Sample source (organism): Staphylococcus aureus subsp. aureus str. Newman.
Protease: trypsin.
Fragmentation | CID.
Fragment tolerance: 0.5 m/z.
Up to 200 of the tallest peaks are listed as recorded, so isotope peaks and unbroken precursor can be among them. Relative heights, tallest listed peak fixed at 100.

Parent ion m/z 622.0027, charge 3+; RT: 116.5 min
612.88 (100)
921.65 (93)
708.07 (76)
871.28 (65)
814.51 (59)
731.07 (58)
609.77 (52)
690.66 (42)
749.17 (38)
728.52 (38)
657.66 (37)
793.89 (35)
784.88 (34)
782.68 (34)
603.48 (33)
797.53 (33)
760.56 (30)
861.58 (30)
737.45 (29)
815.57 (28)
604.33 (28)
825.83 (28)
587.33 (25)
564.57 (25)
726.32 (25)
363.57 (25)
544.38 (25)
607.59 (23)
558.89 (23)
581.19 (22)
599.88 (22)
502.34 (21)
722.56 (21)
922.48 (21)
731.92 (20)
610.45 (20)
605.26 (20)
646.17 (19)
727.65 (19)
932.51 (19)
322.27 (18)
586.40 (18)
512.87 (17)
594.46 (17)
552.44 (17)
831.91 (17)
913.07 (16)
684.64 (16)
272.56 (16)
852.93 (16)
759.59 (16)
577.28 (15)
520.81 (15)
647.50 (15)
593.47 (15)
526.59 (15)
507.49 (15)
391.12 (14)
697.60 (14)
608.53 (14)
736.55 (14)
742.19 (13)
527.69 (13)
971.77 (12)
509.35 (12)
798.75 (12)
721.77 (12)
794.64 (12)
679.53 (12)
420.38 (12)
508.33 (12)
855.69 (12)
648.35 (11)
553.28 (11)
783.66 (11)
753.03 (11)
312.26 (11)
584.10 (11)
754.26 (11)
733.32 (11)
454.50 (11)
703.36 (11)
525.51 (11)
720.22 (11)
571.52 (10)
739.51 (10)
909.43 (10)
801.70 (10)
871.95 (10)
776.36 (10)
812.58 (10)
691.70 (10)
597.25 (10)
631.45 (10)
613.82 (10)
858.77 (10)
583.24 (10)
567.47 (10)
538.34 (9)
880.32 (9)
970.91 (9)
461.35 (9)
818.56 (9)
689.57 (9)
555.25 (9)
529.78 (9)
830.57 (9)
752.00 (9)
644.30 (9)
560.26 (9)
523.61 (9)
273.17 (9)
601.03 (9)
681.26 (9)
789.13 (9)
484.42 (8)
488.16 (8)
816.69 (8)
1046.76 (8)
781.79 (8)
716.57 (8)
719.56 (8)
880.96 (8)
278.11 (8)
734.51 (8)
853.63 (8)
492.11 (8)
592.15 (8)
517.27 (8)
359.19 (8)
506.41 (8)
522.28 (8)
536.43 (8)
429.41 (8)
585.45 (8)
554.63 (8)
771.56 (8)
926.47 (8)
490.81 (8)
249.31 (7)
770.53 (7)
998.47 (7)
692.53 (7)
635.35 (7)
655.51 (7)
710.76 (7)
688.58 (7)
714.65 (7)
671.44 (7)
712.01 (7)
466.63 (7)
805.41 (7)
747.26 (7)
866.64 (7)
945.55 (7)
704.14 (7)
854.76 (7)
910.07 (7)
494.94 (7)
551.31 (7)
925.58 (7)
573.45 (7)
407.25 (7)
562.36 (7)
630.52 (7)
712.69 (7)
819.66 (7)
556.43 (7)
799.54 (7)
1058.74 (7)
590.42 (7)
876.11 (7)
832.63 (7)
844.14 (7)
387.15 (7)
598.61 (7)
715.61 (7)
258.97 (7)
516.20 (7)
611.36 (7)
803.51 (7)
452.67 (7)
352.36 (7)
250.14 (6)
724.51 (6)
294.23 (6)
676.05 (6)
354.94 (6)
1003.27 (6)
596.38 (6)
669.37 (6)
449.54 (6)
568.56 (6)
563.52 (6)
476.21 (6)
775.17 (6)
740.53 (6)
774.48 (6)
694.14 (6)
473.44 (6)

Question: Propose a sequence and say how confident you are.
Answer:
  NYLSVAGLNATESYLLK[+8.0142]: 99%

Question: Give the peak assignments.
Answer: b2+ 278.11, b3+ 391.12, b10++ 502.34, y4+ 544.38, b5+ 577.28, y5+ 631.45, y14++ 737.45, y6+ 760.56, y15++ 793.89, b8+ 818.56, y7+ 861.58, y8+ or b9+ 932.51

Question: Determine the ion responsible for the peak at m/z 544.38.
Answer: Identity of m/z 544.38: y4+ - the last 4 residues (YLLK), charge 1+.

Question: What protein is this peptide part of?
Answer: DNA-directed RNA polymerase subunit beta' (rpoC, P0C1T4), residues 1037 to 1053 (shared; other genes: 1).

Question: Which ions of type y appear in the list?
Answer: y4, y5, y6, y7, y14 and y15.